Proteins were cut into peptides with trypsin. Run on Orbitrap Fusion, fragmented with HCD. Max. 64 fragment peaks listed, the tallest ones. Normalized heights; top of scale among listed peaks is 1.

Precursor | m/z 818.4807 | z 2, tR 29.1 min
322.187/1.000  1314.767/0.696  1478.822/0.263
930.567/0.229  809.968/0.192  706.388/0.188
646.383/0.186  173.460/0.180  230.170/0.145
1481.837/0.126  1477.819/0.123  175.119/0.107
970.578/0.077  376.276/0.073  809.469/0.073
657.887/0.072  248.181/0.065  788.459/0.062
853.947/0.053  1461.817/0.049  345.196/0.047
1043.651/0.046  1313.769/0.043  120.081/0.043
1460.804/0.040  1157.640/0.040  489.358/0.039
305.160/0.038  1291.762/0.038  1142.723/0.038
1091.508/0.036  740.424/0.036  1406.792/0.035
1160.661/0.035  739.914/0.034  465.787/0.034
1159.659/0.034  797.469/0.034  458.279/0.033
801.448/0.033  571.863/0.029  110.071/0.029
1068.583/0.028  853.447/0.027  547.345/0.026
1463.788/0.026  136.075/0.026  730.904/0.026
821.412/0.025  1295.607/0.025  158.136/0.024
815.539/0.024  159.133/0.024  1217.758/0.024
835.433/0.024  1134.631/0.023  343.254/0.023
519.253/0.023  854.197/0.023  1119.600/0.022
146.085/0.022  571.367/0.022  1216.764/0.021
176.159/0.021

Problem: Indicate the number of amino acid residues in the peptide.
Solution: Residues: 10.

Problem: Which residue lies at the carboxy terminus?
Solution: Arginine (R)

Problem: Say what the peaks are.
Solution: y2 322.19; b8 1314.77; b4 930.57; precursor-17^2 809.97; y6 706.39; y9^2 646.38; tag ion 230.17; y1 175.12; precursor-18^2 809.47; b8^2 657.89; b1 345.20; b5 1043.65; imm F 120.08; y2-17 305.16; y9 1291.76; b6 1142.72; y8-18 1160.66; b2 458.28; b6^2 571.86; y7 821.41; b3 815.54

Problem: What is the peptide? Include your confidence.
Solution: {"[+229.1629]-DLK[+229.1629]DIVGDFR": "near certain"}